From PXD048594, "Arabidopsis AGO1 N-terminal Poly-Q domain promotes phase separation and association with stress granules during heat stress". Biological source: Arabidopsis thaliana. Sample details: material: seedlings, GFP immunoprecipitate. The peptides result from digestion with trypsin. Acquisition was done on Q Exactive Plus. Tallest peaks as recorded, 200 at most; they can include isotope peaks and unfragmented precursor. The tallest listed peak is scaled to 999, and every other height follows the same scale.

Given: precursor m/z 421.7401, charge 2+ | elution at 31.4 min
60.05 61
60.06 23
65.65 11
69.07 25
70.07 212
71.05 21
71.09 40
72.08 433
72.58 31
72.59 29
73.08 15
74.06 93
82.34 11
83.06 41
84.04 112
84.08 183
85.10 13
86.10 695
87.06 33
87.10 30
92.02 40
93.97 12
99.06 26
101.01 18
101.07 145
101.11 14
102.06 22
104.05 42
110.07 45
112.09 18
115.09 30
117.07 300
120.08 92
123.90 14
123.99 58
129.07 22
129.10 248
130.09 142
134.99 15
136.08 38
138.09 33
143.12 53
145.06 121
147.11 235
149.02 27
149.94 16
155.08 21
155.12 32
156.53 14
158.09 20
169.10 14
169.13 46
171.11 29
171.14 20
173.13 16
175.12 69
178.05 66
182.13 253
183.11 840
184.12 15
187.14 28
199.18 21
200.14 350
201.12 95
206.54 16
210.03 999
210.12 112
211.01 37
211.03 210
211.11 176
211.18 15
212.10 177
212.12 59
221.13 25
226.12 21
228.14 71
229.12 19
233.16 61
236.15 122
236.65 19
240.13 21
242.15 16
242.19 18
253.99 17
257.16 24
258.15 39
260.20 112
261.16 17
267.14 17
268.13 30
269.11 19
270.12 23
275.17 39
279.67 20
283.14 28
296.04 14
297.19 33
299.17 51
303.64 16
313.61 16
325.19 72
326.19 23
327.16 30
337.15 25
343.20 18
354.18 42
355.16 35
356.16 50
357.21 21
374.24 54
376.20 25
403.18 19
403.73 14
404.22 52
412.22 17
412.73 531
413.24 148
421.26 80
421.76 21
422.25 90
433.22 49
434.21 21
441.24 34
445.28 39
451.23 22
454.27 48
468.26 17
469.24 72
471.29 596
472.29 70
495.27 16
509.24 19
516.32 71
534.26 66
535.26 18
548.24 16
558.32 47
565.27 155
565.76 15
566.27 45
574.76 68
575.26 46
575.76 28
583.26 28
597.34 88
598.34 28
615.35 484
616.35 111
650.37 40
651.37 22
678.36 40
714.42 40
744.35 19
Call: QVGSPNIK
Probability: 99%
Mods: none | Chemical formula: C36H63N11O12 | Matched intensity: 57% | Cleavages seen: 7 of 7 | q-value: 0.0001 | Observed mass: 841.466 Da | Stretches of unproven order: none
Marked peaks:
- 86.10: immonium L/I
- 471.29: y4
- 412.73: p-H2O++
- 615.35: y6
- 72.08: immonium V
- 200.14: a2
- 117.07: internal GS-CO
- 129.10: y1-H2O
- 147.11: y1
- 70.07: immonium P
- 84.08: immonium K-NH3
- 212.10: internal PN
- 211.11: b2-NH3
- 565.27: b6-H2O
- 413.24: p-H2O++ isotope
- 101.07: a1
- 130.09: y1-NH3
- 236.15: y4++
- 145.06: internal GS
- 84.04: immonium Q-NH3
- 260.20: y2
- 210.12: b2-H2O
- 616.35: y6 isotope
- 597.34: y6-H2O
- 325.19: internal PNI
- 469.24: b5
- 228.14: b2
- 472.29: y4 isotope
- 60.05: immonium S
- 374.24: y3
- 299.17: y6-H2O++
- 356.16: internal GSPN
- 454.27: y4-NH3
- 558.32: y5
- 354.18: b4-H2O
- 678.36: b7-H2O
- 714.42: y7
- 355.16: b4-NH3
- 441.24: a5
- 87.06: immonium N
- 268.13: b3-NH3
- 87.10: immonium L/I isotope
- 598.34: y6-H2O isotope
- 257.16: a3
- 326.19: internal PNI isotope
- 451.23: b5-H2O
- 357.21: y3-NH3
- 279.67: y5++
- 236.65: y4++ isotope
- 242.19: y2-H2O
- 267.14: b3-H2O
- 73.08: immonium V isotope
- 101.11: immonium K